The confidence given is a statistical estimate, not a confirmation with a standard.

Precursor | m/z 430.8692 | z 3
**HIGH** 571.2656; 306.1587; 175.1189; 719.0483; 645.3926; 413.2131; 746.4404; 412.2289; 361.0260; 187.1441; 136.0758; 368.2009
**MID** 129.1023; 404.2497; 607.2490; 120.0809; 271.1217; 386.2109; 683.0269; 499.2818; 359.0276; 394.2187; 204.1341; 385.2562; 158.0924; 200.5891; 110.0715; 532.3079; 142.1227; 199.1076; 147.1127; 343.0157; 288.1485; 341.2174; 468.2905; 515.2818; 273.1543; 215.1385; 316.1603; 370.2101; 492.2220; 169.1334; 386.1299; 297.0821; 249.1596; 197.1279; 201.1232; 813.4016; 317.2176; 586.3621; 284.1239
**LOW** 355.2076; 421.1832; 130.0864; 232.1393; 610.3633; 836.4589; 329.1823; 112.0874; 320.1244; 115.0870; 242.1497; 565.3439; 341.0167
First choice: MRPADIDADMR
Match confidence: high
Modifications: none
Molecular formula: C51H87N17O18S2
Monoisotopic mass: 1289.5856 Da
Precursor mass error: +0.1 ppm
Share of listed intensity explained: 27%
Cleavages seen: 7 of 10
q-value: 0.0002
From protein: Uncharacterized protein LOC409713 isoform X1 (LOC409713, A0A7M7M1B6)
Protein's organism: Apis mellifera
Observed mass: 1289.586 Da
Order not fixed by the main ion series: M1-R2, P3-D5
Marked peaks:
571.2656	b5
306.1587	y2
175.1189	y1
607.2490	y5
271.1217	b2-17
158.0924	y1-17
288.1485	b2
492.2220	y4
284.1239	PAD internal
421.1832	y3
112.0874	R-17 immonium
Further peaks fit a co-eluting peptide: LTLQSLGK, 2+, precursor 430.27. Ions: y1 147.1127, y2 204.1341, b2 215.1385, y3 317.2176, y4 404.2497, y5 532.3079, y6 645.3926, y7 746.4404

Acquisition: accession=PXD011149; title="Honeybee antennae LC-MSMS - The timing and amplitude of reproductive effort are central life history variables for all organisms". Species of origin: Apis mellifera. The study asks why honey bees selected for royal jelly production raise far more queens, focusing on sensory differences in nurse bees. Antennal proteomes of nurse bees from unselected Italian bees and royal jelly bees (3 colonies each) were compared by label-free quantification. Enzymatic digestion was performed using trypsin. Recorded on Q Exactive.